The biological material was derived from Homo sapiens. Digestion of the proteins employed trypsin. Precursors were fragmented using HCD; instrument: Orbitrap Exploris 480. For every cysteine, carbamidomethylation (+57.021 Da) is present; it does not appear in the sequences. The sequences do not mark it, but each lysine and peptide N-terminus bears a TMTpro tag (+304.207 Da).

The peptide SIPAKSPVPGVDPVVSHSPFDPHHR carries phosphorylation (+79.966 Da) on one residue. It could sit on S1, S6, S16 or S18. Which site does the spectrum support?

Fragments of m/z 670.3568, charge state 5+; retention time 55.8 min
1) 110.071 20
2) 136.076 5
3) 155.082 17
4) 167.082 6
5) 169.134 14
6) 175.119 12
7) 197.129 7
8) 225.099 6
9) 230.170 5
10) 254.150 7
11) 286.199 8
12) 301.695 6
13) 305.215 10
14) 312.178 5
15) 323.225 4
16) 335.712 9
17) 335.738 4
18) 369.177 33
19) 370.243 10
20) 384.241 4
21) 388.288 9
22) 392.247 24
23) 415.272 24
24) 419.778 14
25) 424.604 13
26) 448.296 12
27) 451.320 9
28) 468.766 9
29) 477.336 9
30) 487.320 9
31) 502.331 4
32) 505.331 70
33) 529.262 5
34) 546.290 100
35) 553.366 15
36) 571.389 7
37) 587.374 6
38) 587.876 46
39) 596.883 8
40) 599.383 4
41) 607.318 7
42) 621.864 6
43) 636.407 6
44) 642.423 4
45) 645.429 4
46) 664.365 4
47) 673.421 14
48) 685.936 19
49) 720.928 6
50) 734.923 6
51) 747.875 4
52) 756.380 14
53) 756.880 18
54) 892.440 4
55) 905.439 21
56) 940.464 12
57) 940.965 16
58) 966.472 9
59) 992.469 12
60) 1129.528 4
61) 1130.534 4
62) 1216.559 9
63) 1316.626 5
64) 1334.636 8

What is seen for b1+ at 392.247, b2+ at 505.331 and b5++ at 553.366 fits S6 and does not fit S1. S6, not S16, is consistent with y13++ at 756.380, y17++ at 940.464 and y10+ at 1216.559. The signal assigned to y13++ at 756.380, y17++ at 940.464 and y8+ at 992.469 is compatible with S6 and not with S18. The modified site is S6, giving SIPAKS[Phospho]PVPGVDPVVSHSPFDPHHR.

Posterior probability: 0.99
What each peak is: y1+ (175.119), y2+ (312.178), y4+ (546.290), y7+ (905.439), y8+ (992.469), y9+ (1129.528), y10+ (1216.559), y13++ (756.380), y17++ (940.464), b1+ (392.247), b2+ (505.331), b4+ (673.421), b5++ (553.366), b8++ (734.923), y4-NH3+ (529.262), b2-H2O+ (487.320), b6-H3PO4++ (587.876), b7-H3PO4++ (636.407), b8-H3PO4++ (685.936), a2+ (477.336), a4+ (645.429), PG internal (155.082), PV-CO internal (169.134), PV internal (197.129), SH internal (225.099), VPG internal (254.150), PGVD internal (369.177), PVVSHS internal (607.318), immonium H (110.071), cleaved tag (305.215), y13++ isotope (756.880), y17++ isotope (940.965), y9+ isotope (1130.534)